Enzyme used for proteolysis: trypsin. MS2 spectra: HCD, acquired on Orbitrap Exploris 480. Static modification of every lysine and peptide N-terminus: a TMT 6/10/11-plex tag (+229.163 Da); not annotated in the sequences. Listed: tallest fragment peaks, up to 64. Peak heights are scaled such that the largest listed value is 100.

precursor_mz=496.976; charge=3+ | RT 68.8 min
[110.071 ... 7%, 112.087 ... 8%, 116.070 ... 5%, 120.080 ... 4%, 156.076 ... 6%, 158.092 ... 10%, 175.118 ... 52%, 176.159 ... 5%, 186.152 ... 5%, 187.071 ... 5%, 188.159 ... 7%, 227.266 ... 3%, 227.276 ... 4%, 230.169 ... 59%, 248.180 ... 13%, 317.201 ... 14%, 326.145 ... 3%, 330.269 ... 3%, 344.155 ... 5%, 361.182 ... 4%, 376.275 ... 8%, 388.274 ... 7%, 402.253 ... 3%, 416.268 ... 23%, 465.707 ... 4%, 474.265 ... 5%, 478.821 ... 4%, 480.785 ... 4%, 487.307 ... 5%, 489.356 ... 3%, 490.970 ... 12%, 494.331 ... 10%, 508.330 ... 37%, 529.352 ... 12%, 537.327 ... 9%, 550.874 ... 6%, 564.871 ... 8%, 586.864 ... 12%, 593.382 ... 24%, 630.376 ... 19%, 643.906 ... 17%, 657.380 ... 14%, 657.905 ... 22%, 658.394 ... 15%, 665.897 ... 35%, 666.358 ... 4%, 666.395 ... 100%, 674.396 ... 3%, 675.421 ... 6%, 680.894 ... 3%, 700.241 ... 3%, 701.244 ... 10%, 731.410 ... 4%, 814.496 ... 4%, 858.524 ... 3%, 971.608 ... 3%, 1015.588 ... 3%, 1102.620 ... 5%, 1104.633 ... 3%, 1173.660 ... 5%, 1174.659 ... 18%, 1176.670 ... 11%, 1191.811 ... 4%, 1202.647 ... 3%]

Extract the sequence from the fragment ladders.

The precursor at m/z 496.976, charge 3+, has a neutral mass of 1487.906 Da.

Series: y; read from: C-terminus; start: water plus a proton (19.018):
y1 175.118: +156.100 = R
y 361.182: +186.064 = a gap that fits W, or A + D, or E + G (order open)
y 474.265: +113.083 = L/I
Delta (MH+ - last y): 1014.65 = an open gap

b series, N-terminal residue first, counted from a proton (1.007):
b1 317.201: +316.194 = S with the terminal +229.16
b2 416.268: +99.067 = V
b3 529.352: +113.084 = L/I
b4 658.394: +129.042 = E

The complement of y 474.265 lies 357.26 from b 658.394: K(+229.16)

What the steps support is SVLEKL<186.064>R; they leave the rest open. L = Leu or Ile.

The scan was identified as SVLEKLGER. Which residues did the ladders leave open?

GE weighs 186.064, for the gap of 186.064.
Total: 1487.908 Da calculated, 1487.906 Da from the precursor.

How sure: secure, 99%
What each peak is:
175.118: y1
361.182: y3
474.265: y4
480.785: y6++
537.327: y7++
586.864: y8++
317.201: b1
416.268: b2
529.352: b3
658.394: b4
508.330: b5++
564.871: b6++
593.382: b7++
657.905: b8++
158.092: y1-NH3
344.155: y3-NH3
814.496: y5-NH3
388.274: a2
490.970: p-H2O+++
112.087: immonium R-NH3
230.169: whole tag